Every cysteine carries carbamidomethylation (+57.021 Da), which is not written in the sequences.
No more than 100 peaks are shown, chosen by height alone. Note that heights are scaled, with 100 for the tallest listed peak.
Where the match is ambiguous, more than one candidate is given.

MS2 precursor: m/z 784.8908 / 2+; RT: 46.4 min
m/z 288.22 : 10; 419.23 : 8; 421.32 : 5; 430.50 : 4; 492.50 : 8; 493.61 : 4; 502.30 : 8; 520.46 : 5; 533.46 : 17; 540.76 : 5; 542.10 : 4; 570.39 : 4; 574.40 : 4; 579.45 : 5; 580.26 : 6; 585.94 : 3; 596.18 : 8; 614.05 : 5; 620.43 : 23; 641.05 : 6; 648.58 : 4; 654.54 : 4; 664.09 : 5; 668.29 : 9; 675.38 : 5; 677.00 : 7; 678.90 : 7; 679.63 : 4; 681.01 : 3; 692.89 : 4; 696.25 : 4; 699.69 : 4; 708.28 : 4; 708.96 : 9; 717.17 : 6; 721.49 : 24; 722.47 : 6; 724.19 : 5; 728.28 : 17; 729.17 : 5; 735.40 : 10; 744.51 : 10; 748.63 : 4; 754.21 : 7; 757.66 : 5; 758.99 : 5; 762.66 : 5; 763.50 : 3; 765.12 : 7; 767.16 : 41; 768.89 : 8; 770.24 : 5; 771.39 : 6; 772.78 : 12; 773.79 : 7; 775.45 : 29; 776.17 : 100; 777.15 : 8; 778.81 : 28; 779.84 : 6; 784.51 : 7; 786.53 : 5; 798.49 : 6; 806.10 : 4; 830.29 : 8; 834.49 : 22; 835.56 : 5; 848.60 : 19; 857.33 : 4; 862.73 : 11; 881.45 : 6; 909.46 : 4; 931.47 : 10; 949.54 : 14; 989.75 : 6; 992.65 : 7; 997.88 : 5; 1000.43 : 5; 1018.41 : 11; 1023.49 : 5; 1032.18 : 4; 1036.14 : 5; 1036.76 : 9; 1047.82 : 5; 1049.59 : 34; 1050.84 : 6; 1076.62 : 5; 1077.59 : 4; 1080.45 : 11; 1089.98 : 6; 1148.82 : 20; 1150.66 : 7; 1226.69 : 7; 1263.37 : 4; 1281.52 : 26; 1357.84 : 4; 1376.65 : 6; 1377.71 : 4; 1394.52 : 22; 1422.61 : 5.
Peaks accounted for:
288.22,y2
419.23,y3
421.32,b4
502.30,b5-H2O
533.46,y4
620.43,y5
721.49,y6
722.47,y6 13C
735.40,b8
776.17,parent-H2O²⁺
834.49,y7
835.56,y7 13C
848.60,b9
931.47,b10-H2O
949.54,b10
992.65,y9
1018.41,b11-H2O
1036.76,b11
1049.59,y10
1148.82,y11
1150.66,b12
1281.52,b13
1376.65,b14-H2O
1394.52,b14
ID: DTGFVGSALTSNMIR (prob. 99%)
Chemical formula: C66H109N19O23S
Calculated mass: 1567.7664 Da
Precursor error: +0.4 ppm
Explained intensity: 45%
Cleavages seen: 10 of 14
Precursor neutral mass: 1567.767 Da
Residues whose order the peaks leave open: D1-F4, S7-A8

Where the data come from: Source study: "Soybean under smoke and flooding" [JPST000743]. Experimental condition: organism: Glycine max. The protease used was trypsin. Spectra were acquired on LTQ Orbitrap. Fragment tolerance: 0.5 m/z.